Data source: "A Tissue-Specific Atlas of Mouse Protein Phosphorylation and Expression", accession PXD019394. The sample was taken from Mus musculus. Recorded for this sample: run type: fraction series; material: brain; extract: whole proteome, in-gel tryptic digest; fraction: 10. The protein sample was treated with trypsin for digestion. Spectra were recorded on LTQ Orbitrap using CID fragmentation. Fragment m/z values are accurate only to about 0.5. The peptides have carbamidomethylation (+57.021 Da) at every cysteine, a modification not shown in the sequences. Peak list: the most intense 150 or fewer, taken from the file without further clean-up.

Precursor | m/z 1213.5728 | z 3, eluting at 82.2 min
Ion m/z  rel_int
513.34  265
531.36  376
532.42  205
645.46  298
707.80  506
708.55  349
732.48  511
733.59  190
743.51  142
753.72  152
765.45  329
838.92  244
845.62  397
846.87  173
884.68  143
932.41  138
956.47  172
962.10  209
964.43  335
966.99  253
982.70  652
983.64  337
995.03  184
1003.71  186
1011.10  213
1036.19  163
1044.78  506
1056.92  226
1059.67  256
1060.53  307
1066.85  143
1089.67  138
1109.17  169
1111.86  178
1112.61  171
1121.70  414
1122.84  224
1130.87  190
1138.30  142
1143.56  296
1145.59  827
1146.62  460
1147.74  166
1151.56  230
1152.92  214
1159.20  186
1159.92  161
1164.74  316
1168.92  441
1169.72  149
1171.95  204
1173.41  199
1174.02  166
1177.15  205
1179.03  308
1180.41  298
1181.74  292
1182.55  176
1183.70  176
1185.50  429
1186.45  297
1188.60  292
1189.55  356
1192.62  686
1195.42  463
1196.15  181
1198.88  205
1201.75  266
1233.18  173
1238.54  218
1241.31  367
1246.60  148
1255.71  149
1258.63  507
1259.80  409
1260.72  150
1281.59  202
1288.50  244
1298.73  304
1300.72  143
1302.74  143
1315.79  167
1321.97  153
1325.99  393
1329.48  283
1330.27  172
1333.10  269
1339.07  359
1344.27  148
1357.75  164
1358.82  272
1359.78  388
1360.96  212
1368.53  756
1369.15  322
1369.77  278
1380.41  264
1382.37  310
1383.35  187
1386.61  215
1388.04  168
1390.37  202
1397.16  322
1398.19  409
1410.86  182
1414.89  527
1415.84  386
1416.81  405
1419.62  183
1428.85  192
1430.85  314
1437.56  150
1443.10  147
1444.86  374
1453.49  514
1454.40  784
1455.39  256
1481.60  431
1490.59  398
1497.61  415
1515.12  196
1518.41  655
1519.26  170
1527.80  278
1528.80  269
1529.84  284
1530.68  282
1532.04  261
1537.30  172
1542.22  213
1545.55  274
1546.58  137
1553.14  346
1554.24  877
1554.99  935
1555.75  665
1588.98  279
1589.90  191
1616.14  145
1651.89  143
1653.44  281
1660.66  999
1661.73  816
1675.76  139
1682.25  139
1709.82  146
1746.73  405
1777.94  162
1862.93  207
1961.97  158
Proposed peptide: FENAAAGNKPEAVEVTFADFDGVLYHISNPN(deam)GDK selected as M+1
Estimated confidence: moderate
Alternative assignments: FEN(deam)AAAGNKPEAVEVTFADFDGVLYHISNPN(deam)GDK [very low]; FENAAAGN(deam)KPEAVEVTFADFDGVLYHISNPN(deam)GDK [very low]
Source protein: Actin-related protein 2/3 complex subunit 2 (Arpc2, Q9CVB6)
Location: 19-52
Taxon: Mus musculus
Precursor neutral mass: 3637.697 Da (M+1 peak)
Peak annotations under the best match:
1660.66: b31^2+
1554.24: b29^2+
1145.59: y10
1368.53: y25^2+
982.70: y9
1414.89: y13
732.48: y7
1258.63: y11
1146.62: y10 isotope
1497.61: b28^2+
1121.70: y32^3+
1259.80: y11 isotope
1746.73: b33^2+
845.62: y8
1415.84: y13 isotope
531.36: y5
983.64: y9 isotope
1397.16: b26^2+
645.46: y6
1529.84: y14
1530.68: y14 isotope
1588.98: y30^2+
1527.80: b15
1528.80: b15 isotope
513.34: y5-18
1862.93: y17
1428.85: b14
733.59: y7 isotope
1410.86: b14-18
1183.70: b12-17
1112.61: b21^2+ or b11-17
1357.75: y12
1961.97: b19